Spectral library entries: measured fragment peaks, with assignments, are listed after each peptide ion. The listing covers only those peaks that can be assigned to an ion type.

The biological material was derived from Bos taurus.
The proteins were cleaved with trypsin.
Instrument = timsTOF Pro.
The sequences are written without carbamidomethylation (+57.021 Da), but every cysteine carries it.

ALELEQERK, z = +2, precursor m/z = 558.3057
Peak: 296.162 / 2 "b3-H2O"
Peak: 314.167 / 10 "b3"
Peak: 345.181 / 3 "y5++"
Peak: 387.148 / 3 "int(EQE)"
Peak: 414.244 / 4 "y3-H2O"
Peak: 427.252 / 3 "b4"
Peak: 432.256 / 7 "y3"
Peak: 466.243 / 13 "y7++"
Peak: 543.283 / 2 "y4-NH3"
Peak: 560.308 / 33 "y4"
Peak: 671.339 / 14 "y5-H2O"
Peak: 689.353 / 74 "y5"
Peak: 784.432 / 7 "y6-H2O"
Peak: 785.407 / 4 "y6-NH3"
Peak: 802.435 / 100 "y6"
Peak: 813.400 / 4 "b7"
Peak: 913.470 / 47 "y7-H2O"
Peak: 931.477 / 91 "y7"
Peak: 1044.558 / 16 "y8"
Peak: 1115.595 / 66 "precursor"
Certainty: very strong